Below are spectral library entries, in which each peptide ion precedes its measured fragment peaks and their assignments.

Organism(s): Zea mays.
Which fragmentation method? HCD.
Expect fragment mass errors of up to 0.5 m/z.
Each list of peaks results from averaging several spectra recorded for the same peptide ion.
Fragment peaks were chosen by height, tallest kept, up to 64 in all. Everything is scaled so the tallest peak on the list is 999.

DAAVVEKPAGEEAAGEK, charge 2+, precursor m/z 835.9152
129.12 261 y1-H2O
130.18 44
143.22 31
147.03 80 y1
159.00 74 a2
171.11 44
186.98 254 b2
199.13 35
213.03 66
229.06 32
240.04 152 b3-H2O
241.12 31
242.08 31
257.99 823 b3
259.02 53
270.18 35
312.12 29
329.03 136 a4
333.10 119 y3
355.03 66
357.08 552 b4
358.13 48 b4 13C
404.19 99 y4
428.26 35 a5
456.17 168 b5
457.17 31
475.17 79 y5
479.80 61 y10(2+)
484.18 38
486.10 52
543.74 61 y11(2+)
555.25 43
557.29 29 a6
585.22 71 b6
598.18 44
604.19 55 y6
608.46 29 y12(2+)
626.15 66
657.88 92 y13(2+)
683.35 33
707.24 80 y14(2+)
742.98 63 y15(2+)
778.50 70 y16(2+)
790.35 75 y8
812.29 41
813.24 29
826.97 29 precursor-H2O(2+)
840.19 35
861.32 72 y9
940.29 53 y10-H2O
941.42 30
958.33 999 y10
959.35 373 y10 13C
1069.37 34 y11-NH3
1086.42 260 y11
1087.40 88 y11 13C
1156.51 33
1197.48 70 y12-H2O
1198.50 29
1215.49 222 y12
1216.49 128 y12 13C
1314.54 193 y13
1315.57 153 y13 13C
1413.71 37 y14
Chance of being right: 0.99

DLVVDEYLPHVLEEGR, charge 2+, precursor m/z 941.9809
129.35 57
136.02 87 imm. Y
147.09 45
171.18 48
175.17 46 y1
201.18 289 a2
213.22 44
215.13 56 y2-NH3
229.15 399 b2
230.16 50
232.20 74 y2
235.16 79
245.20 54
283.21 45
314.25 52
328.20 283 b3
329.17 66
344.20 85 y3-NH3
361.23 82 y3
394.20 78
408.23 58
427.36 62 b4
443.25 45
468.68 60
469.33 66
490.28 57 y4
507.34 49
523.33 43
572.32 57
603.44 155 y5
604.46 50 y5 13C
671.48 153 b6
672.45 53 b6 13C
702.46 65 y6
732.53 45
735.43 47
778.67 63 y13(2+)
831.55 44
834.51 64 b7
839.55 62 y7
897.71 59
936.62 999 y8
937.55 478 y8 13C
938.54 113
976.78 65
1010.63 65
1011.60 62
1038.64 46
1040.81 58
1049.66 210 y9
1050.65 128 y9 13C
1149.59 48
1193.32 44
1212.72 183 y10
1213.70 134 y10 13C
1214.67 44
1292.37 91
1341.76 108 y11
1342.75 71 y11 13C
1456.80 247 y12
1457.81 210 y12 13C
1458.89 53
1555.84 130 y13
1556.87 127 y13 13C
Chance of being right: 0.99

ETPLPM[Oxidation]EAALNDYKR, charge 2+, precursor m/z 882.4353
175.08 164 y1
181.07 79
183.09 276
185.15 105
186.93 81
201.20 63
204.04 86
211.23 85
213.10 127 b2-H2O
228.80 60
243.91 74
245.01 127
272.03 62
291.98 118
310.09 227 b3-H2O
315.06 55
322.19 83
341.12 58
358.93 59
374.05 71
381.10 57
441.19 55 b4
445.05 118
456.06 59
459.28 157
466.14 125 y3
467.17 60
503.32 54
513.26 62
538.32 56 b5
572.52 55
588.55 71
613.81 70 y10(2+)
614.82 57
616.20 63
621.35 57
630.42 375
631.29 74
653.86 94
662.51 999 y11(2+)
663.42 96
695.25 66 y5
729.54 58
735.57 97
767.47 286 y13(2+)
768.34 119
808.37 54 y6
809.44 56
818.22 56
841.76 61
842.78 57
850.98 75
874.20 163 precursor-NH3(2+)
879.37 129 y7
880.37 71 y7 13C
950.49 176 y8
951.38 79 y8 13C
1079.48 205 y9
1080.47 137 y9 13C
1259.61 406
1260.60 293
1323.72 212 y11
1324.63 254
1325.72 74
Chance of being right: 0.99

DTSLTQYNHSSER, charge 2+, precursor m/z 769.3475
175.16 323 y1
189.15 159 a2
268.09 363
304.15 118 b3 or y2
343.15 91
478.31 244 y4
518.33 133 b5
535.04 105
579.36 76
652.70 99
661.50 271 y11(2+)
705.44 434
712.47 304
729.41 397 y6
730.43 160 y6 13C
751.48 201
892.45 663 y7
893.48 297 y7 13C
1003.48 95 y8-NH3
1004.57 98
1020.52 544 y8
1021.51 188 y8 13C
1104.58 91 y9-NH3
1121.52 999 y9
1122.54 500 y9 13C
1234.67 108 y10
1321.65 71 y11
Chance of being right: 0.99